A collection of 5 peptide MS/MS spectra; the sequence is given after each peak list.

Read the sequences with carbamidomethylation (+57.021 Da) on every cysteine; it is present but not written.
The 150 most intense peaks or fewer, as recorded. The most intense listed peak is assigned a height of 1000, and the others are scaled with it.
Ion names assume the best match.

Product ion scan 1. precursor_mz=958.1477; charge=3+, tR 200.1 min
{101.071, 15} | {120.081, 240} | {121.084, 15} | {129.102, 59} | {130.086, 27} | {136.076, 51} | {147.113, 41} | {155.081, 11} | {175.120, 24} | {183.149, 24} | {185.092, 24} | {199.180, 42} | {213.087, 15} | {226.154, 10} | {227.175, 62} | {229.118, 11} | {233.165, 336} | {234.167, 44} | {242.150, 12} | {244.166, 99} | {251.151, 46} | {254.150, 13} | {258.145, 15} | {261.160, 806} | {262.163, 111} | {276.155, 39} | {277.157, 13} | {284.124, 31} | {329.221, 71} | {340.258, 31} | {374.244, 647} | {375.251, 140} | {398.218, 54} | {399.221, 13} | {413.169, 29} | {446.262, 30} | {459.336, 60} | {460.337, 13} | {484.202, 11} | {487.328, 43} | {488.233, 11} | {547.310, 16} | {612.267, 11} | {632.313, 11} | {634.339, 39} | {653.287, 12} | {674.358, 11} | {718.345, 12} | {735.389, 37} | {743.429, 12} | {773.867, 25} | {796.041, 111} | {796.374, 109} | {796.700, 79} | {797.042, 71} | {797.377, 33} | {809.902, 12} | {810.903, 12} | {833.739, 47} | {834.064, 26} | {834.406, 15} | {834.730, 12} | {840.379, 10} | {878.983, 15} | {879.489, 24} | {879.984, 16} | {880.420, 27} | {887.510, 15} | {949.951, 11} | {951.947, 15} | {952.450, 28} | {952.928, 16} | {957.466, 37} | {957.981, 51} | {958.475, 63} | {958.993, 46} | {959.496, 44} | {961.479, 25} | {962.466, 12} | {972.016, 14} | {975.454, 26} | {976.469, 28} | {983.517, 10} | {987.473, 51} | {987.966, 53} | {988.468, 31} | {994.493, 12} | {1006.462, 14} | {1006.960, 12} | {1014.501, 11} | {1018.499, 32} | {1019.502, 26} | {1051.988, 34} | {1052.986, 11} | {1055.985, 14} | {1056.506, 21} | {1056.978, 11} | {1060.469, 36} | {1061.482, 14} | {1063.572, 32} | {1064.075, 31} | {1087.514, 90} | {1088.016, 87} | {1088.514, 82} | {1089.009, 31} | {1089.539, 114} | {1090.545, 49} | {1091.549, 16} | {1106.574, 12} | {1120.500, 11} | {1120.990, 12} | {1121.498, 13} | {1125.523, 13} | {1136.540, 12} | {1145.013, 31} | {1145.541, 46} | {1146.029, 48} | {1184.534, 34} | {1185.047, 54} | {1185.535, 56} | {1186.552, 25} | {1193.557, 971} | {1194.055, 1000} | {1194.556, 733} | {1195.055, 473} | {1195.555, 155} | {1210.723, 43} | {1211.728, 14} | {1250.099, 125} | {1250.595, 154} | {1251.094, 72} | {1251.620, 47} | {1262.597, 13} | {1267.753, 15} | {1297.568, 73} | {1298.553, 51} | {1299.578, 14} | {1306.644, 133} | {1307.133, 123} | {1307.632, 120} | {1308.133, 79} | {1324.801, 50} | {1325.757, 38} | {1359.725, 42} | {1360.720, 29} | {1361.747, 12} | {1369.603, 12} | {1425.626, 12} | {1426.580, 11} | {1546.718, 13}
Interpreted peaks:
1194.055 y23^2 iso1
1193.557 y23^2
261.160 b2
1194.556 y23^2 iso2
374.244 b3
1195.055 y23^2 iso3
233.165 a2
120.081 F immonium
1250.595 y24^2 iso1
375.251 b3 iso1
1306.644 y25^2
1250.099 y24^2
1089.539 y11
262.163 b2 iso1
1087.514 y21^2
1088.016 y21^2 iso1
1088.514 y21^2 iso2
1251.094 y24^2 iso2
227.175 internal-LI
459.336 a4
129.102 y1-18
987.966 y19^2 iso1
987.473 y19^2
1090.545 y11 iso1
833.739 y24^3
234.167 a2 iso1
487.328 b4
199.180 internal-LI-28
147.113 y1
634.339 y6
276.155 y2
735.389 y7
1184.534 y23-18^2
1051.988 y20^2
1018.499 y10
1145.013 y22^2
284.124 internal-PDA
1089.009 y21^2 iso3
988.468 y19^2 iso2
340.258 internal-LIL
446.262 y4
413.169 internal-PDAE
952.450 y18^2 iso1
130.086 y1-17
1019.502 y10 iso1
961.479 y9
773.867 y15^2
185.092 internal-PD-28
547.310 y5
1091.549 y11 iso2
101.071 Q immonium
213.087 internal-PD
258.145 y2-18
951.947 y18^2
121.084 F immonium iso1
1546.718 y15
460.337 a4 iso1
277.157 y2 iso1
242.150 internal-QL
229.118 internal-LD
484.202 internal-PDAEA
155.081 internal-GP
Best candidate: FLILPDAEAQLDREGDAGPETSTAVEK - highly likely; or FLLLPDAEAQLDREGDAGPETSTAVEK - less likely

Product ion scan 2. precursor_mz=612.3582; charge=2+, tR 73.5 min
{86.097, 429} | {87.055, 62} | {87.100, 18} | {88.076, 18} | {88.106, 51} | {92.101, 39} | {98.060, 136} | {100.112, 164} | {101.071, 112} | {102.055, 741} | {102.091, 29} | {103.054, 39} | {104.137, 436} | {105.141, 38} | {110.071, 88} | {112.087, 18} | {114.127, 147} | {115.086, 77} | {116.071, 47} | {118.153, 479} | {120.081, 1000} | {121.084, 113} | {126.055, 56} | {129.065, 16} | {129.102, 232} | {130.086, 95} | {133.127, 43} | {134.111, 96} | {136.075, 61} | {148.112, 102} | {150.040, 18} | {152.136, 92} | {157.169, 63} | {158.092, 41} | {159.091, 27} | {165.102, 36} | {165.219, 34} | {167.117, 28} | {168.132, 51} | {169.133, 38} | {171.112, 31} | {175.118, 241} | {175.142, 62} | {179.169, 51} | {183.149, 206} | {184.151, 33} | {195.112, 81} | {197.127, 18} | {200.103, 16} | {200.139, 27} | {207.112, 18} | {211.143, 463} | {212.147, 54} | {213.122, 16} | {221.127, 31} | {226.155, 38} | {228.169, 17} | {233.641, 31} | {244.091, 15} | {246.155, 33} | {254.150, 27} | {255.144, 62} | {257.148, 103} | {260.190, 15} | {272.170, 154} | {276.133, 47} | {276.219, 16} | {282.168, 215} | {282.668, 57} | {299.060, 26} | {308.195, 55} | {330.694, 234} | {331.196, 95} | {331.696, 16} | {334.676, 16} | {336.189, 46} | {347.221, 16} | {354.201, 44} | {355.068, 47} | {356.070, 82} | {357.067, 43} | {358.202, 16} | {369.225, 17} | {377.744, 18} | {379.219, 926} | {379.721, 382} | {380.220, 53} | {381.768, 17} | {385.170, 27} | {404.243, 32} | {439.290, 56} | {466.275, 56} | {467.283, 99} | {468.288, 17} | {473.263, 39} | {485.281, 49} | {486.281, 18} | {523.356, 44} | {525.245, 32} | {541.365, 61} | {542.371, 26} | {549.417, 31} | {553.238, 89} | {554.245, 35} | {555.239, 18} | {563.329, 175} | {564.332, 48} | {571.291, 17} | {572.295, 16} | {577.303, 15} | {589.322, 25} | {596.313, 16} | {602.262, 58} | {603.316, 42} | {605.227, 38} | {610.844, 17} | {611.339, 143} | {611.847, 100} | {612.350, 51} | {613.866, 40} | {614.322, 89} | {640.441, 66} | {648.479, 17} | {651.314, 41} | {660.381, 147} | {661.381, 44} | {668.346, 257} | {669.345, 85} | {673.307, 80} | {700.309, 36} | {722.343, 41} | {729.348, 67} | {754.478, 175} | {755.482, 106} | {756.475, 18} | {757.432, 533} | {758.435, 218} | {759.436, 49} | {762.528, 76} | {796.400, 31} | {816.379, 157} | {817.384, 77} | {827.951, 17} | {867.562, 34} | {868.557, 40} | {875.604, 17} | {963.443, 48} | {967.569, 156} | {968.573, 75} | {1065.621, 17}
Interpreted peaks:
379.219 y7^2
757.432 y7
86.097 L/I immonium
379.721 y7^2 iso1
175.118 y1
330.694 y6^2
758.435 y7 iso1
282.168 y5^2
563.329 y5
967.569 y9
272.170 y2
660.381 y6
331.196 y6^2 iso1
968.573 y9 iso1
255.144 y2-17
282.668 y5^2 iso1
466.275 y4
308.195 internal-PLP
380.220 y7^2 iso2
612.350 prec^2
759.436 y7 iso2
564.332 y5 iso1
661.381 y6 iso1
158.092 y1-17
112.087 R-17 immonium
87.100 L/I immonium iso1
369.225 y3
331.696 y6^2 iso2
Best candidate: (carb)-RGPLPPPPPPR - almost certain

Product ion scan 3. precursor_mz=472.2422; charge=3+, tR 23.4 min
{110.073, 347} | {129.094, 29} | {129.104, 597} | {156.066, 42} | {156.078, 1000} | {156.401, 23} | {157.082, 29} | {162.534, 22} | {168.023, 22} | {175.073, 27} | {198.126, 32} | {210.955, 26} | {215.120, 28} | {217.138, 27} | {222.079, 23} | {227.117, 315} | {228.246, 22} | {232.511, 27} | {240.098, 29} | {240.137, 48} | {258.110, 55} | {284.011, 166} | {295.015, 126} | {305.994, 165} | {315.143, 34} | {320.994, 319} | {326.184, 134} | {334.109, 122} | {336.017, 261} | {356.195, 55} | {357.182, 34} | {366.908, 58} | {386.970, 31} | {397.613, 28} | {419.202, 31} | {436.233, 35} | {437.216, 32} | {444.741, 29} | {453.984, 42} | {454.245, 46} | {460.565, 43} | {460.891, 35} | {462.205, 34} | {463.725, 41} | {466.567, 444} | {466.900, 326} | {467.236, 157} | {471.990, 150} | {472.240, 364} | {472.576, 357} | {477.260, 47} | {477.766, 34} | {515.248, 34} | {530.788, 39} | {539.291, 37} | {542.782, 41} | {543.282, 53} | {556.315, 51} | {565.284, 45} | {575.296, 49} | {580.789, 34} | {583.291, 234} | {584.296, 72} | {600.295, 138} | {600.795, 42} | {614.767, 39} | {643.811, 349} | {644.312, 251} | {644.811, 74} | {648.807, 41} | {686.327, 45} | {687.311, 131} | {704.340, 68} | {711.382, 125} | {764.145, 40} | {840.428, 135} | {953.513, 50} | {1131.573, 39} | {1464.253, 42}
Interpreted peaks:
156.078 y1
466.567 prec-17^3
472.240 prec^3
472.576 prec^3 iso1
643.811 y11^2
110.073 H immonium
466.900 prec-17^3 iso1
227.117 y2
644.312 y11^2 iso1
583.291 y5
467.236 prec-17^3 iso2
600.295 y10^2
840.428 y7
326.184 y3
687.311 b6-17
711.382 y6
334.109 internal-SDM
644.811 y11^2 iso2
584.296 y5 iso1
704.340 b6
356.195 y6^2
258.110 internal-EQ
543.282 y9^2 iso1
953.513 y8
575.296 b5
477.260 y8^2
454.245 y4
686.327 b6-18
565.284 y5-18
600.795 y10^2 iso1
542.782 y9^2
436.233 y4-18
515.248 internal-EKEQ
357.182 internal-EQV
462.205 b4
477.766 y8^2 iso1
198.126 b2-18
437.216 y4-17
157.082 y1 iso1
240.098 internal-EQ-18
Best candidate: KSDMLEKEQVAH - almost certain

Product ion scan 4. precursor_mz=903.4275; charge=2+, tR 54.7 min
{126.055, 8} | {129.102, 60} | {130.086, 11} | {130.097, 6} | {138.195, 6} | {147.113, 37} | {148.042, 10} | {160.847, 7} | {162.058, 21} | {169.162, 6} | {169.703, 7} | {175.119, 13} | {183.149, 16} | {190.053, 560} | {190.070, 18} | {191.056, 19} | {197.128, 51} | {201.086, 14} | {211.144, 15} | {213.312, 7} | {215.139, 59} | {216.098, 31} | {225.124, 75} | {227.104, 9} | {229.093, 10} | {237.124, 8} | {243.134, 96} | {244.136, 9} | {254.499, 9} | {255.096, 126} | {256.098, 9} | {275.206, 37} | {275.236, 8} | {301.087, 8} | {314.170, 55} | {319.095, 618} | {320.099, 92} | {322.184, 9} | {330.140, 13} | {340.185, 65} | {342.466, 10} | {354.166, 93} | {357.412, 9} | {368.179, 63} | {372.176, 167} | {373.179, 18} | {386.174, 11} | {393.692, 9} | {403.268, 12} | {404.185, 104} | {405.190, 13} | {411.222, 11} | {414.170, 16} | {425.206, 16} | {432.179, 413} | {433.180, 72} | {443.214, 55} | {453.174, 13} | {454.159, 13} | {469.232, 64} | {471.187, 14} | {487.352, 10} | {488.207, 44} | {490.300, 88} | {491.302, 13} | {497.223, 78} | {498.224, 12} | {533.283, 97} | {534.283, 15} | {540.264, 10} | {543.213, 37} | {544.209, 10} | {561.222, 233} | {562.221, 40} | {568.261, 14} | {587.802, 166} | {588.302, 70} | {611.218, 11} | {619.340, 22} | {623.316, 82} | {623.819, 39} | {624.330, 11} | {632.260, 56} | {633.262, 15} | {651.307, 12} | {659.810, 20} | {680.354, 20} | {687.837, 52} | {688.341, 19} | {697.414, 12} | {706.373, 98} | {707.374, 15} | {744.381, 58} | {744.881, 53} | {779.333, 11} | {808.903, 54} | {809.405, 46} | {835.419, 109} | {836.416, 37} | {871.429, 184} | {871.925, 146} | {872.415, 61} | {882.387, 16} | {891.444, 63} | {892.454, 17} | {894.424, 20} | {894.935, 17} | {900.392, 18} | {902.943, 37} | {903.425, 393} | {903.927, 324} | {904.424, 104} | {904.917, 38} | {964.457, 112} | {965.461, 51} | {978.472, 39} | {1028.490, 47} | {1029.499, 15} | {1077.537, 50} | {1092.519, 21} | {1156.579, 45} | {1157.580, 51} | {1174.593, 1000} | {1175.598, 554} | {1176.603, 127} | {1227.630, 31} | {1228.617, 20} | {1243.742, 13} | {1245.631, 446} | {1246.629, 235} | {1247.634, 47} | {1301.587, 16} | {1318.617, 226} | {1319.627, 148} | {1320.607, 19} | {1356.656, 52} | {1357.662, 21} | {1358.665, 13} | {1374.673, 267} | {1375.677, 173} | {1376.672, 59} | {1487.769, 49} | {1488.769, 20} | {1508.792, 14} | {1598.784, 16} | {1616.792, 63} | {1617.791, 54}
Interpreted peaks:
1174.593 y10
319.095 b2
190.053 b1
1175.598 y10 iso1
1245.631 y11
432.179 b3
903.425 prec^2
903.927 prec^2 iso1
1374.673 y12
1246.629 y11 iso1
561.222 b4
871.429 prec-64^2
1375.677 y12 iso1
372.176 internal-ELE
587.802 y10^2
871.925 prec-64^2 iso1
1176.603 y10 iso2
255.096 b2-64
964.457 y8
835.419 y7
404.185 a3
904.424 prec^2 iso2
706.373 y6
243.134 internal-EL
354.166 internal-ELE-18
320.099 b2 iso1
490.300 y4
623.316 y11^2
497.223 b4-64
225.124 internal-EL-18
433.180 b3 iso1
588.302 y10^2 iso1
340.185 internal-PLE
469.232 internal-PLEE
368.179 b3-64
1616.792 y14
129.102 y1-18
215.139 internal-EL-28
1376.672 y12 iso2
744.381 y13^2
632.260 b5
314.170 internal-LEA
443.214 internal-ELEA
1617.791 y14 iso1
808.903 y14^2
744.881 y13^2 iso1
687.837 y12^2
1356.656 y12-18
965.461 y8 iso1
1157.580 y10-17
1077.537 y9
1487.769 y13
1247.634 y11 iso2
809.405 y14^2 iso1
1156.579 y10-18
562.221 b4 iso1
623.819 y11^2 iso1
147.113 y1
836.416 y7 iso1
275.206 y2
543.213 b4-18
1227.630 y11-18
216.098 internal-SQ
619.340 y5
1357.662 y12-18 iso1
162.058 a1
1228.617 y11-17
894.424 prec-18^2
1488.769 y13 iso1
688.341 y12^2 iso1
191.056 b1 iso1
373.179 internal-ELE iso1
414.170 b3-18
1598.784 y14-18
183.149 internal-PL-28
707.374 y6 iso1
211.144 internal-PL
633.262 b5 iso1
201.086 internal-EA
568.261 b5-64
405.190 a3 iso1
1358.665 y12-18 iso2
491.302 y4 iso1
403.268 y3
498.224 b4-64 iso1
130.086 y1-17
411.222 internal-LEAP
256.098 b2-64 iso1
244.136 internal-EL iso1
301.087 b2-18
Best candidate: (ac)-M(ox)ELEAPLEESESQKK - almost certain

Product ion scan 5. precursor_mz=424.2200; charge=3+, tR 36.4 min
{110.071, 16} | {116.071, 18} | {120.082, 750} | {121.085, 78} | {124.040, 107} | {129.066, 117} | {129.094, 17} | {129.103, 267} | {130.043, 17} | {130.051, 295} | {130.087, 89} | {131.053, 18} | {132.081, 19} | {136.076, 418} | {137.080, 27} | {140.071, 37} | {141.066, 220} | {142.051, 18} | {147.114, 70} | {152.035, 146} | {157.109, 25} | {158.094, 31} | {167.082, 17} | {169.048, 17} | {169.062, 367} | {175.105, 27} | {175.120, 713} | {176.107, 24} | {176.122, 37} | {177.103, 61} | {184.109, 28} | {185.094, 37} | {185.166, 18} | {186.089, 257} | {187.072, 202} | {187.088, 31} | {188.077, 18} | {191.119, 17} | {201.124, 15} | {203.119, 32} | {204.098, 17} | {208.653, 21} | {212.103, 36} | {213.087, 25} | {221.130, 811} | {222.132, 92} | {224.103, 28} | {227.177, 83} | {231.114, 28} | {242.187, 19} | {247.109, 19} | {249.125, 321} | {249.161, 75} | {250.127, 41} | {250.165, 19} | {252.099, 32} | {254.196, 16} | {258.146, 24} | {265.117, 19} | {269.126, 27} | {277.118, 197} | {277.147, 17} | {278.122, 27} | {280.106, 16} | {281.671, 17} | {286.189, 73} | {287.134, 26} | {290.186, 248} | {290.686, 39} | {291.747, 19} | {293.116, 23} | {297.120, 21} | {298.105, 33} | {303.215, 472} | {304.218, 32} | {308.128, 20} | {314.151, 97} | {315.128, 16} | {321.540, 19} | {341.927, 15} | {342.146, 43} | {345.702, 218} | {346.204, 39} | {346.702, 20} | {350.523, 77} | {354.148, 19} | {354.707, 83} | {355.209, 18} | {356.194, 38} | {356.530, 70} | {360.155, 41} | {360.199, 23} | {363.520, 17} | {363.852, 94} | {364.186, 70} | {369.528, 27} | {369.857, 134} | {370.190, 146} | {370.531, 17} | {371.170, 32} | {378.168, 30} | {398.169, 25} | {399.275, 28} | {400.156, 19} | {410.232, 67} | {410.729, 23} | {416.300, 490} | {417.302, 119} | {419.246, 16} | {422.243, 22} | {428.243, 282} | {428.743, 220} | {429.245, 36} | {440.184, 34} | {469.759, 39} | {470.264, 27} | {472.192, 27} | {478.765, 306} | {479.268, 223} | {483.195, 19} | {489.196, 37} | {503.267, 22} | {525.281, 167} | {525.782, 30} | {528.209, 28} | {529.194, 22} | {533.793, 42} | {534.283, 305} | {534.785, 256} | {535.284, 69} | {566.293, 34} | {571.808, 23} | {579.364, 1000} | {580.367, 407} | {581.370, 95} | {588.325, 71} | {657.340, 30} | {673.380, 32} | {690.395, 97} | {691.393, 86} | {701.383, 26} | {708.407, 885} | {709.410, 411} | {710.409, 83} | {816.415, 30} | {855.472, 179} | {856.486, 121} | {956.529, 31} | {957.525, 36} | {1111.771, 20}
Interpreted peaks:
579.364 y4
708.407 y5
221.130 internal-TF-28
120.082 F immonium
175.120 y1
416.300 y3
303.215 y2
136.076 Y immonium
709.410 y5 iso1
580.367 y4 iso1
249.125 internal-TF
478.765 y7^2
534.283 y8-18^2
428.243 y6^2
186.089 b3
534.785 y8-18^2 iso1
290.186 y4^2
479.268 y7^2 iso1
428.743 y6^2 iso1
345.702 y5-18^2
187.072 internal-GQ(deam)
277.118 internal-FE
855.472 y6
417.302 y3 iso1
129.066 b2
690.395 y5-18
581.370 y4 iso2
222.132 internal-TF-28 iso1
691.393 y5-18 iso1
354.707 y5^2
710.409 y5 iso2
121.085 F immonium iso1
286.189 y2-17
535.284 y8-18^2 iso2
250.127 internal-TF iso1
360.155 internal-Q(deam)TF-18
290.686 y4^2 iso1
346.204 y5-18^2 iso1
469.759 y7-18^2
176.122 y1 iso1
957.525 y7 iso1
429.245 y6^2 iso2
440.184 internal-FEY
298.105 b4-17
304.218 y2 iso1
956.529 y7
158.094 a3
378.168 internal-Q(deam)TF
231.114 internal-TF-18
399.275 y3-17
470.264 y7-18^2 iso1
278.122 internal-FE iso1
137.080 Y immonium iso1
287.134 a4
157.109 y1-18
398.169 b5-18
293.116 internal-EY
297.120 b4-18
208.653 y3^2
346.702 y5-18^2 iso2
242.187 internal-LK
265.117 internal-EY-28
188.077 internal-GQ(deam) iso1
355.209 y5^2 iso1
281.671 y4-17^2
315.128 b4
Best candidate: GAGQ(deam)TFEYLKR - almost certain

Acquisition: The sample under study is from Homo sapiens. Note that fragmentation was by HCD.